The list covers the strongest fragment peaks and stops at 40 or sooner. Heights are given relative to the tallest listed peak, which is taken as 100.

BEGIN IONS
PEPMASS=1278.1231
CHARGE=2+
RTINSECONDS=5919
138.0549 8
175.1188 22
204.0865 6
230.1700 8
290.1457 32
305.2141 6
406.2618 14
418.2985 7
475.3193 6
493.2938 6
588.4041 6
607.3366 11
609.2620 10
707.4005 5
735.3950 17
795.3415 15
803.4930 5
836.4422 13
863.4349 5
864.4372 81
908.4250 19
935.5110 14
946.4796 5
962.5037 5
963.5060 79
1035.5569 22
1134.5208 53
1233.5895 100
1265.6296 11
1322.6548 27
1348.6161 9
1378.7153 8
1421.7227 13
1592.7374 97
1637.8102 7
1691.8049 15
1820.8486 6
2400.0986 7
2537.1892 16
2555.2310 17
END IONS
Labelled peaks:
175.1188 y1
290.1457 y2
305.2141 intact tag
406.2618 b1
493.2938 b2
607.3366 b3
609.2620 y5
707.4005 a4
735.3950 b4
795.3415 y6
836.4422 a5
864.4372 b5
908.4250 y7
935.5110 a6
946.4796 b6-NH3
963.5060 b6
1134.5208 y9
1233.5895 y10
1322.6548 b9
1348.6161 y11
1421.7227 b10
1592.7374 y13
1691.8049 y14
1820.8486 y15
2555.2310 precursor
Best hit: [TMTpro]-TSNQEVPFDVPELWFGDDR
Probability: 0.99
Elemental formula: C109[13C]7H168N26[15N]2O37
Theoretical neutral mass: 2554.2301 Da
Precursor mass error: +0.6 ppm
Bonds covered: 14 of 18
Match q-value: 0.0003
Precursor neutral mass: 2554.232 Da

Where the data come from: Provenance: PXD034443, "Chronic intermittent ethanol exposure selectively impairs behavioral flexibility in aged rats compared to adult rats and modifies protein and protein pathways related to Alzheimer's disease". The sample analysed here came from Rattus norvegicus. Conditions of this sample: material: hippocampus; time: young adult (8 weeks old at start); tmt mix: ethanol gavage and water gavage rats; fraction: 18. Digestion: trypsin. Recorded on Q Exactive HF.